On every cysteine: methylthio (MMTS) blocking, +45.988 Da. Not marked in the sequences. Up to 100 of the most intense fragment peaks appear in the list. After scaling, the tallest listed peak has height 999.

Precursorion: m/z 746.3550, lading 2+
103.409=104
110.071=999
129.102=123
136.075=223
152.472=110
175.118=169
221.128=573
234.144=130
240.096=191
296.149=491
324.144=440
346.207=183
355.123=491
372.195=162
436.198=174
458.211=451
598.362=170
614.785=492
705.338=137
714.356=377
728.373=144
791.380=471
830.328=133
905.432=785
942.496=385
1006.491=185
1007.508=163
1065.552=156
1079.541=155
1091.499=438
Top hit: YANHTQDIIGGM[+15.9949]R 0.90
Formula: C62H98N20O21S; Calculated monoisotopic mass: 1490.6936 Da; Precursor mass error: +1.2 ppm; Bonds covered: 4 of 12; Organism: Saccharomyces cerevisiae; Precursor neutral mass: 1490.695 Da
Peak annotations:
imm(H) 110.071
imm(Y) 136.075
y1+ 175.118
y4+ 436.198
precursor-CH4SO++ 714.356
b7+ 830.328
y9-CH4SO+ 942.496
y9+ 1006.491

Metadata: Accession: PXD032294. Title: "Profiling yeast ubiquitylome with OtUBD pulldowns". Sample origin: Saccharomyces cerevisiae. Digest: trypsin. Source instrument: Q Exactive.